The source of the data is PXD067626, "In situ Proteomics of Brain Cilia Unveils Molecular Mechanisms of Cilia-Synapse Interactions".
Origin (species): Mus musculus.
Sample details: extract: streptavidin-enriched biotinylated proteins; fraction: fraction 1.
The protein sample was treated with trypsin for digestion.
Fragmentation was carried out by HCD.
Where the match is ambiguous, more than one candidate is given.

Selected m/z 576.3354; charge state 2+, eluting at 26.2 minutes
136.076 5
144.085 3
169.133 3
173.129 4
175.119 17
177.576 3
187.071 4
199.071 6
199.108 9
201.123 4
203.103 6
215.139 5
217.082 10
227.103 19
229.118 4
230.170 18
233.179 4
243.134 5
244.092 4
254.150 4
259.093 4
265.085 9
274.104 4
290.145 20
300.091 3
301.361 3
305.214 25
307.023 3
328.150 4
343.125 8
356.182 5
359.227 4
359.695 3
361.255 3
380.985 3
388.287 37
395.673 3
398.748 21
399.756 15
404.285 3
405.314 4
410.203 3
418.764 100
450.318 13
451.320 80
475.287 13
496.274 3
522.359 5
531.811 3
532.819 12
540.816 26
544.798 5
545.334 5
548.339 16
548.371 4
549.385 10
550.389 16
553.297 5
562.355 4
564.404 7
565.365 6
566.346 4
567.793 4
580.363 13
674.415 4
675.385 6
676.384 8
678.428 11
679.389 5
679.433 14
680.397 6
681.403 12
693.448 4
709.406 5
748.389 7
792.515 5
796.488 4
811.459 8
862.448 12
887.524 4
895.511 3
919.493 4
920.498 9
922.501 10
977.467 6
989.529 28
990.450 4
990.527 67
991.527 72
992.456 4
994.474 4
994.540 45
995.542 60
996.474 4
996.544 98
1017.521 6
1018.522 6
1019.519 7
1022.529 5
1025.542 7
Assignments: no assignments
Matches: unassigned